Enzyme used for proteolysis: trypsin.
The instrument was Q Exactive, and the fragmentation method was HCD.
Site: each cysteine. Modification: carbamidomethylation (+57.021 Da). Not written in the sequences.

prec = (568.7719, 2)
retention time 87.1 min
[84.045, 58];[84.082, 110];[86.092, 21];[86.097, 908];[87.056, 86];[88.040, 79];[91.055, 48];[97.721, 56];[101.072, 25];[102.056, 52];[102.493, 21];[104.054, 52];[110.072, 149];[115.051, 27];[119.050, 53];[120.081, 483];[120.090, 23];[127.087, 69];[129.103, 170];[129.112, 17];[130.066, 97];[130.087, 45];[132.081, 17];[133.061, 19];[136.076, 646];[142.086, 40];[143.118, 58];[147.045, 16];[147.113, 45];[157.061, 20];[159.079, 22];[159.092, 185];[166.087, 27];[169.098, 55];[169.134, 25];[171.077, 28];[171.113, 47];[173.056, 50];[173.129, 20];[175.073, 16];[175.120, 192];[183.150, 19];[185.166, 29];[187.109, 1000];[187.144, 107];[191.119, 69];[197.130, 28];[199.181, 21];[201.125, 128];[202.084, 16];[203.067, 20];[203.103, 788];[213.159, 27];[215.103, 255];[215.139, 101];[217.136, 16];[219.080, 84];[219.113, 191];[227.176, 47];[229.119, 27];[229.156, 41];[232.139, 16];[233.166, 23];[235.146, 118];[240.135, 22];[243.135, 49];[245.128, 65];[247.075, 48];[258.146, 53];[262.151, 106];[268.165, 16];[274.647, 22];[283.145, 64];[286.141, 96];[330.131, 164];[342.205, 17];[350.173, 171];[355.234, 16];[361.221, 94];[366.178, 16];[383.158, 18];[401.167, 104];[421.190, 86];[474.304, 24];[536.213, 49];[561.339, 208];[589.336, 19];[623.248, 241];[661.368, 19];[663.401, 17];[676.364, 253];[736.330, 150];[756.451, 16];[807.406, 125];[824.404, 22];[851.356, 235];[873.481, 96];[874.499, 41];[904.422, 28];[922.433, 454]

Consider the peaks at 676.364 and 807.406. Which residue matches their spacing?
The observed gap, 131.042, agrees with the residue mass of methionine (M), 131.040.

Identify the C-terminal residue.
Arginine (R).

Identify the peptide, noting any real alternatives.
DVDMDSLVSR
Conf.: high, 99%

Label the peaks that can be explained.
[(86.10, "imm(L/I)"), (88.04, "a1"), (104.05, "imm(M)"), (175.12, "y1"), (187.11, "a2"), (215.10, "b2"), (245.13, "y2-NH3"), (262.15, "y2"), (330.13, "b3"), (361.22, "y3"), (474.30, "y4"), (561.34, "y5"), (676.36, "y6"), (807.41, "y7"), (904.42, "y8-H2O"), (922.43, "y8")]
Further peaks fit a co-eluting peptide: DGLDISDMDR, charge 2, m/z 568.75; its peaks: b2 173.06, b3 286.14, b4 401.17, y3 421.19, y4 536.21, y5 623.25, y6 736.33, y7 851.36